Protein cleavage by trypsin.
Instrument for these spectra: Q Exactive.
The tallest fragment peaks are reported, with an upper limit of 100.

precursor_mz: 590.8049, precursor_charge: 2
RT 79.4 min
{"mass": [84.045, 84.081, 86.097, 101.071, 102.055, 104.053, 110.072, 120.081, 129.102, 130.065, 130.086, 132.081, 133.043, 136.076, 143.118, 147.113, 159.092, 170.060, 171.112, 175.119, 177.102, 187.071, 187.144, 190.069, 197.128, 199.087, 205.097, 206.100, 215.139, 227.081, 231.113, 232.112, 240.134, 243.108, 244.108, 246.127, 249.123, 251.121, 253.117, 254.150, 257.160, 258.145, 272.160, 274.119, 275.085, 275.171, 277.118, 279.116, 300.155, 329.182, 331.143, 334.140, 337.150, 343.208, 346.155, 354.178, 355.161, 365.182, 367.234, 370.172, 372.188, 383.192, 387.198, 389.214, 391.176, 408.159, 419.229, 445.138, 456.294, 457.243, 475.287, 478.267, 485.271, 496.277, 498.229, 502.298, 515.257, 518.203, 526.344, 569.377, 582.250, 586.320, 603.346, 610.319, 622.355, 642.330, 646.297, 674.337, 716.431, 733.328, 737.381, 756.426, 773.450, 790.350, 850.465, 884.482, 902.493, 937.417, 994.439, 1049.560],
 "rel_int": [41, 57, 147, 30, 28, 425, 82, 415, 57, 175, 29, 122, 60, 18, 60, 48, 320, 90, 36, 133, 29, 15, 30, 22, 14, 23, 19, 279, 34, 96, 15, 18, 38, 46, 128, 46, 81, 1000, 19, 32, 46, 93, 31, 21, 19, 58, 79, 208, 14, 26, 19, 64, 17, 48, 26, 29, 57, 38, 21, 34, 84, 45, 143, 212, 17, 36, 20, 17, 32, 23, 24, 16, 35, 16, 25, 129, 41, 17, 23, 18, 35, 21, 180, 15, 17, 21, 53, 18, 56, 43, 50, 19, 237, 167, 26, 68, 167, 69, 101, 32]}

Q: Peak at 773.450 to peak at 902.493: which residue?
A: The match is glutamate (E): gap 129.043, residue mass 129.043.

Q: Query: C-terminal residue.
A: Lysine, K.

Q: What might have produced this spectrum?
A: MFEGLTLNQK - 0.99

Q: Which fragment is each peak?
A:
84.045 E-H2O immonium
84.081 K-NH3 immonium
86.097 L/I immonium
101.071 Q immonium
102.055 E immonium
104.053 M immonium
120.081 F immonium
129.102 y(1)-H2O
130.086 y(1)-NH3
143.118 internal-GL-CO
147.113 y(1)
171.112 internal-GL
187.071 internal-EG
187.144 internal-LT-CO
197.128 internal-LT-H2O
215.139 internal-LT
243.108 internal-NQ
249.123 internal-FE-CO
251.121 a(2)
254.150 internal-GLT-H2O
257.160 y(2)-H2O
258.145 y(2)-NH3
272.160 internal-GLT
275.171 y(2)
277.118 internal-FE
279.116 b(2)
300.155 internal-EGL
329.182 internal-TLN
334.140 internal-FEG
372.188 y(3)-NH3
389.214 y(3)
408.159 b(3)
457.243 internal-TLNQ
485.271 y(4)-NH3
502.298 y(4)
586.320 y(5)-NH3
603.346 y(5)
716.431 y(6)
756.426 y(7)-NH3
773.450 y(7)
884.482 y(8)-H2O
902.493 y(8)
1049.560 y(9)

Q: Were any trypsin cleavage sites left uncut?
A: None.